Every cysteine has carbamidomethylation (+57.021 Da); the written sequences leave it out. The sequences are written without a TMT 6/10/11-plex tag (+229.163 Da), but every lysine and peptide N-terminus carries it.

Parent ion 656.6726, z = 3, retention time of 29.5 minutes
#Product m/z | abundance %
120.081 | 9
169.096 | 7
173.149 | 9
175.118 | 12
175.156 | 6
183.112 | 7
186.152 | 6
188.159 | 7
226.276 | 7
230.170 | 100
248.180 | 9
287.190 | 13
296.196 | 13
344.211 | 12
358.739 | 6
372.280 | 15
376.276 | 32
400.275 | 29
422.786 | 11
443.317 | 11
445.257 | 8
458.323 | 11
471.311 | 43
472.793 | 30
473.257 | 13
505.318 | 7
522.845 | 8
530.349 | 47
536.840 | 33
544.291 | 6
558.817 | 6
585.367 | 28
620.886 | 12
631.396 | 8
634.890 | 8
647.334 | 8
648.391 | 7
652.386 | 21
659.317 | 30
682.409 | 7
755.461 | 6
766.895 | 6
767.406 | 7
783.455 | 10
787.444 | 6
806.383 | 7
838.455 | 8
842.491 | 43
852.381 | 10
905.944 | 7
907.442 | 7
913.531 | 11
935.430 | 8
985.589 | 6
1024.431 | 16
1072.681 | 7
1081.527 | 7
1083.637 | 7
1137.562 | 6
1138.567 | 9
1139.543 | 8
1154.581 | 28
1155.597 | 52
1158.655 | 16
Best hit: EKLN(deam)GDTEEGFNR
Confidence: 35%
Runners-up: n/a
Peak identities: y1 = 175.118; y7 = 852.381; y9 = 1024.431; b2^2 = 358.739; b4^2 = 472.793; b6^2 = 558.817; b10^2 = 766.895; immonium F = 120.081; cleaved tag = 230.170

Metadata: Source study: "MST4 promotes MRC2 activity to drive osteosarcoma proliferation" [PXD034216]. The sample derives from Homo sapiens. The sample: strain: SaOS-2; material: osteosarcoma cells; tmt mix: MST4 overexpression and empty vector control, three replicates each. Enzyme: trypsin. Instrument and fragmentation method: Orbitrap Fusion, HCD.